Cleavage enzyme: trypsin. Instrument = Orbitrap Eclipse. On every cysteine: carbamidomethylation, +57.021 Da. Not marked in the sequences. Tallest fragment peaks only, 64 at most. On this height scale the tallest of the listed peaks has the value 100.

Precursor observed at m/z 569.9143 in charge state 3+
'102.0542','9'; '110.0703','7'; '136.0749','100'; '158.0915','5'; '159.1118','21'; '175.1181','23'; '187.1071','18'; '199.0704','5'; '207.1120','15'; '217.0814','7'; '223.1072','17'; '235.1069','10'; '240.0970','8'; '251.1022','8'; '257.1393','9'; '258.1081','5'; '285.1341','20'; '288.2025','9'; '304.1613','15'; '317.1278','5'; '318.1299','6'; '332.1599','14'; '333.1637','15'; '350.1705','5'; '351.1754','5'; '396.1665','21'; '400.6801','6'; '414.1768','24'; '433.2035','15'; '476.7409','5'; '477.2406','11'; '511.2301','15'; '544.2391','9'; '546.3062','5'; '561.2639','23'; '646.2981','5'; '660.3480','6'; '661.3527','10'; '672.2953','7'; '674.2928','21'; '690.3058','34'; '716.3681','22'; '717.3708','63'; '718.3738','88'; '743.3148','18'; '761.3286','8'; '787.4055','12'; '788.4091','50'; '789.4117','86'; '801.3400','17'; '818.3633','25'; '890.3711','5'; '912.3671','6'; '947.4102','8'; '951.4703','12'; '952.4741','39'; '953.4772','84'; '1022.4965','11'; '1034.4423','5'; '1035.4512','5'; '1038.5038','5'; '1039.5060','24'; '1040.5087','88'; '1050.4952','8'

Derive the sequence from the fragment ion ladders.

Since the precursor at m/z 569.9143 has charge 3+, its neutral mass is 1706.721 Da.

y series from the C-terminal end, starting value H2O + H+ (19.018):
y1 175.1181: +156.1003 = R
y2 304.1613: +129.0432 = E
y3 433.2035: +129.0422 = E
y4 561.2639: +128.0604 = Q
y5 690.3058: +129.0419 = E
y6 818.3633: +128.0575 = Q
y7 947.4102: +129.0469 = E
y8 1034.4423: +87.0321 = S
MH+ - last y ion: 673.29 = a gap that this step does not resolve

Stepping through the b ions from the N-terminus, beginning from a proton (1.007):
b2 285.1341: +284.1268 = possibly F + H
b3 414.1768: +129.0427 = E
b4 511.2301: +97.0533 = P
b5 674.2928: +163.0627 = Y
b6 761.3286: +87.0358 = S
b7 890.3711: +129.0425 = E

What the steps support is <284.1268>EPYSEQEQEER; they leave the rest open.

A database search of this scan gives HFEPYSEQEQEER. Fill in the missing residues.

HF accounts for the 284.1268 gap (calc. 284.127).
Total: 1706.717 Da calculated, 1706.721 Da from the precursor.

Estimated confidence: 0.99
Interpreted peaks: 136.0749 -> imm Y | 690.3058 -> y5 | 818.3633 -> y6 | 414.1768 -> b3 | 175.1181 -> y1 | 561.2639 -> y4 | 396.1665 -> b3-H2O | 674.2928 -> b5 | 285.1341 -> b2 | 743.3148 -> b6-H2O | 801.3400 -> y6-NH3 | 433.2035 -> y3 | 304.1613 -> y2 | 511.2301 -> b4 | 257.1393 -> a2 | 102.0542 -> imm E | 544.2391 -> y4-NH3 | 761.3286 -> b6 | 947.4102 -> y7 | 672.2953 -> y5-H2O | 110.0703 -> imm H | 400.6801 -> y6-H2O 2+ | 890.3711 -> b7 | 646.2981 -> a5 | 1035.4512 -> y8 13C | 158.0915 -> y1-NH3 | 1034.4423 -> y8